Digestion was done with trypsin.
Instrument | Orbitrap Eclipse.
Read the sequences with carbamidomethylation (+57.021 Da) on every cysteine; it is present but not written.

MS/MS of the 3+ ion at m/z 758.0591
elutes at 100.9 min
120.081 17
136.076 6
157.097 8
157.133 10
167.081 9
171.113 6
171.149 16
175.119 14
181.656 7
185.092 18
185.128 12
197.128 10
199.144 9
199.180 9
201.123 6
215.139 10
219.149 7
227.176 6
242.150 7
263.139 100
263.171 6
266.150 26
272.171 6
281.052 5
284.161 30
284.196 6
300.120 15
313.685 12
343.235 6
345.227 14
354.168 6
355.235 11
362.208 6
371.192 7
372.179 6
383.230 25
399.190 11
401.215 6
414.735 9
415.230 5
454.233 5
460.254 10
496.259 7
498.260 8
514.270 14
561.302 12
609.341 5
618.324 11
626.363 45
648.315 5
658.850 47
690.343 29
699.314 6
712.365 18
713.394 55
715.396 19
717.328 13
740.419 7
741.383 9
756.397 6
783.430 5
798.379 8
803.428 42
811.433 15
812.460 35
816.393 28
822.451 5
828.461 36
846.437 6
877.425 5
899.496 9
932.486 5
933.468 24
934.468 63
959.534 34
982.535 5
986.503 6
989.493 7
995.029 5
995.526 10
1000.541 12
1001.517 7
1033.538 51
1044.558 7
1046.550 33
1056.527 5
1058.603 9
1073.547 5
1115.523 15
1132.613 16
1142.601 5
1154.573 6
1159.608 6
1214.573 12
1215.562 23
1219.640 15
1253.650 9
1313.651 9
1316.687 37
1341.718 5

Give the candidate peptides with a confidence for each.
VASECGIVPSDVVFVSPGSLPR (prob. 0.99)

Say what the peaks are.
175.119 y1 | 272.171 y2 | 626.363 y6 | 313.685 y6++ | 713.394 y7 | 812.460 y8 | 959.534 y9 | 1058.603 y10 | 171.113 b2 | 717.328 b7 | 816.393 b8 | 1115.523 b11 | 1214.573 b12 | 1313.651 b13 | 609.341 y6-NH3 | 1341.718 y13-H2O | 699.314 b7-H2O | 798.379 b8-H2O | 266.150 internal VPS-H2O | 284.161 internal VPS | 300.120 internal PSD | 399.190 internal VPSD | 498.260 internal PSDVV | 120.081 Imm-F
Likely also present: VVPSVVMLETDLGR, 2+, precursor 757.92. Ions: 199.144 b2 | 345.227 y3 | 383.230 b4 | 460.254 y4 | 561.302 y5 | 690.343 y6 | 803.428 y7 | 934.468 y8 | 1033.538 y9 | 1132.613 y10 | 1219.640 y11 | 1316.687 y12